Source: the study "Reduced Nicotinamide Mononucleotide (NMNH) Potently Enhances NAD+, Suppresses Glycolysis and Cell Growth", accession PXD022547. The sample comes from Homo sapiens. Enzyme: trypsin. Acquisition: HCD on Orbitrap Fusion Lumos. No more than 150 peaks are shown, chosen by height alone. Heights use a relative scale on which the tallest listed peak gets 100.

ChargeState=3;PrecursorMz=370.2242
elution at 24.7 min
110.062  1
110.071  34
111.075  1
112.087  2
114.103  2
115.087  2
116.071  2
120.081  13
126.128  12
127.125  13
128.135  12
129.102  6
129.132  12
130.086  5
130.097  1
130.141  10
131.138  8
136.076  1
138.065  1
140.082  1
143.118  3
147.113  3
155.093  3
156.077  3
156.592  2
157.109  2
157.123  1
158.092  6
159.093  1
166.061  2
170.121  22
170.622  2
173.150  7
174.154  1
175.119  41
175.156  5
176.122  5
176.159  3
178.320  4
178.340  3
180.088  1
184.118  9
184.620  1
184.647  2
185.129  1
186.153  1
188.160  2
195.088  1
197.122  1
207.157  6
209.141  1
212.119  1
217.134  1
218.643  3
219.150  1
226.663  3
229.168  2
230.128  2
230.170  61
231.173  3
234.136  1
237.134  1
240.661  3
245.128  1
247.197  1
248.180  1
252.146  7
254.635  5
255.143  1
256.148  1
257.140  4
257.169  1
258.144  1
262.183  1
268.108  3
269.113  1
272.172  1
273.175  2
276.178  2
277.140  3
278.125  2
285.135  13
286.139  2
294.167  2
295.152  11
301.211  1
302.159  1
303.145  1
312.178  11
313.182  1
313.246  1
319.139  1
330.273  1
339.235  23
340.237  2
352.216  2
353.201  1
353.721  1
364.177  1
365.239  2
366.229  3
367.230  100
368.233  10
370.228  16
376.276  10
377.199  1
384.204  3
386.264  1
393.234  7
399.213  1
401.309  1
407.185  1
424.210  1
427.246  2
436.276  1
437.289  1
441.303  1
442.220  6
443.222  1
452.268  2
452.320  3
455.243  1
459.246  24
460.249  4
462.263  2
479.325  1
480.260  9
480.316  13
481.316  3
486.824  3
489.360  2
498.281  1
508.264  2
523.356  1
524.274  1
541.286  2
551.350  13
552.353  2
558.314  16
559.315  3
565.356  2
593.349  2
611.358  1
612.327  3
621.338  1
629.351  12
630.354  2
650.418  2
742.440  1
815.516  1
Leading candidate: [+229.1629]-HIAVFHR
Match probability: 0.99
PTMs: a TMT 6/10/11-plex tag on the N-terminus | Chemical formula: C49[13C]4H82N15[15N]O10 | Calculated mass: 1107.6504 Da | Intensity explained: 70% | Organism: Homo sapiens | Neutral mass: 1107.651 Da | Order not fixed by the main ion series: none
Peak assignments:
  367.230 b_1
  230.170 intact tag
  175.119 y_1
  110.071 immonium H
  459.246 y_3
  339.235 a_1
  558.314 y_4
  480.316 b_2
  285.135 FH internal
  551.350 b_3
  127.125 reporter ion
  120.081 immonium F
  129.132 reporter ion
  629.351 y_5
  126.128 reporter ion
  128.135 reporter ion
  312.178 y_2
  295.152 y_2-NH3
  368.233 b_1 13C
  130.141 reporter ion
  184.118 b_1++
  131.138 reporter ion
  158.092 y_1-NH3
  442.220 y_3-NH3
  176.122 y_1 13C
  257.140 FH-CO internal
  460.249 y_3 13C
  559.315 y_4 13C
  612.327 y_5-NH3
  452.320 a_2
  231.173 intact tag 13C
  481.316 b_2 13C
  240.661 b_2++
  384.204 VFH internal
  340.237 a_1 13C
  630.354 y_5 13C
  541.286 y_4-NH3
  276.178 b_3++
  552.353 b_3 13C
  156.592 y_2++
  230.128 y_3++
  294.167 y_2-H2O
  112.087 immonium R-NH3
  157.109 y_1-H2O
  650.418 b_4
  286.139 FH internal 13C
  313.182 y_2 13C
  443.222 y_3-NH3 13C
  111.075 immonium H 13C
  742.440 y_6
  455.243 AVFH internal
  523.356 a_3
  258.144 FH-CO internal 13C
  185.129 IA internal
  184.620 b_1++ 13C